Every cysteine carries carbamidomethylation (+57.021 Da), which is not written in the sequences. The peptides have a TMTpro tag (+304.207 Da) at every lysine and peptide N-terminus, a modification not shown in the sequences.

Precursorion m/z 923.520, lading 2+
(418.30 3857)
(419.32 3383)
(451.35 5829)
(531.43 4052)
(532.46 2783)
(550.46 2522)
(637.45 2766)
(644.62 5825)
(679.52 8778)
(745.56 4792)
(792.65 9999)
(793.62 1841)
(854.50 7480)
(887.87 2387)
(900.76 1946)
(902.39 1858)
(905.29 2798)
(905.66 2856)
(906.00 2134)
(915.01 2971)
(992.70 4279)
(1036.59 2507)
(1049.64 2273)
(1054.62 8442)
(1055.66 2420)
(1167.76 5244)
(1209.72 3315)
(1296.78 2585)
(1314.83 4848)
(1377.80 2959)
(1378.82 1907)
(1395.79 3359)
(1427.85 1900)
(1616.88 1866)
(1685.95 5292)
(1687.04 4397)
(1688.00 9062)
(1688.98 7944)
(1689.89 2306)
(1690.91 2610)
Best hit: NLFIEAGCSVK
How sure: confident
Mods: only the fixed ones | Formula: C70[13C]14H138N16[15N]4O23S | Calculated monoisotopic mass: 1845.0316 Da | Share of listed intensity explained: 52% | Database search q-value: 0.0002 | From protein: Polypyrimidine tract-binding protein 3 (PTBP3, O95758) | Organism: Homo sapiens | Stretches of unproven order: E5-A6
Explained peaks: {"451.35": "y1", "550.46": "y2", "637.45": "y3", "679.52": "b3", "792.65": "b4", "793.62": "b4 isotope", "854.50": "y5", "992.70": "b6", "1036.59": "y7-H2O", "1049.64": "b7", "1054.62": "y7", "1055.66": "y7 isotope", "1167.76": "y8", "1209.72": "b8", "1296.78": "b9", "1314.83": "y9", "1377.80": "b10-H2O", "1395.79": "b10", "1427.85": "y10"}

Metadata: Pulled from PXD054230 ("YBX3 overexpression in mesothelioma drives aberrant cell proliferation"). The sample was obtained from Homo sapiens. Peptides were produced with trypsin as the protease. Data were collected with CID fragmentation on Orbitrap Fusion Lumos. MS2 resolution: low (0.5 m/z tolerance).